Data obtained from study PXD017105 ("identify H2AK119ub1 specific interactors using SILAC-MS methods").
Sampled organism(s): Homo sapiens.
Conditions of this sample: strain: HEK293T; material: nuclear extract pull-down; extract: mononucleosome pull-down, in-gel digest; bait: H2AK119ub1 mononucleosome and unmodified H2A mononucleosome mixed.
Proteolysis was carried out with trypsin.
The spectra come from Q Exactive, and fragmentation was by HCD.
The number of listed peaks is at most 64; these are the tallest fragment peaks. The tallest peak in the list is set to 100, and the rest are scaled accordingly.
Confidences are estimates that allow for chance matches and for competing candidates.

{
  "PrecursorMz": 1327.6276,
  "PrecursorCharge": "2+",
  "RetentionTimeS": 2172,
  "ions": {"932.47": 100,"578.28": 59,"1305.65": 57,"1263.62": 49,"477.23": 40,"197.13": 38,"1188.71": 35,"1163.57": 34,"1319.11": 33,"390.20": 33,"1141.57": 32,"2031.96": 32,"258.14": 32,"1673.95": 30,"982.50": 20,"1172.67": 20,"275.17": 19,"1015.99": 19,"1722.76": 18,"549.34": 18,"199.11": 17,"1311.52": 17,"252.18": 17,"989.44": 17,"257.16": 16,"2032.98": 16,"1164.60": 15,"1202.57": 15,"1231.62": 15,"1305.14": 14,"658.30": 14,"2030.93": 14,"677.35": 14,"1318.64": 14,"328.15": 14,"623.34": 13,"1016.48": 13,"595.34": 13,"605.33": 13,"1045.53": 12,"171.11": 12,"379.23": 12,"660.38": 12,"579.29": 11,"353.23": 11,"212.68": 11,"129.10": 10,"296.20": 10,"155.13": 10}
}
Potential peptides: {"LVC[Carbamidomethyl]SGENDNHGQIANLPSAVTSDQK": "fairly high"}
Formula: C108H176N34O42S | Theoretical neutral mass: 2653.2402 Da | Explained intensity: 41% | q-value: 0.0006 | Source protein: Protein ELYS (AHCTF1, Q8WYP5) | Location: 1626-1650 | Taxon: Homo sapiens | Neutral mass: 2653.241 Da
What each peak is: 275.17: y(2) +QK, 390.20: y(3) +D, 477.23: y(4) +S, 578.28: y(5) +T, 677.35: y(6) +V, 932.47: y(9) +PSA, 1311.52: b(12), 1722.76: b(16), 989.44: b(19)^2 +PSA, 129.10: y(1)-H2O, 257.16: y(2)-H2O, 258.14: y(2)-NH3, 1141.57: y(11)-H2O, 1318.64: p-H2O^2, 1319.11: p-NH3^2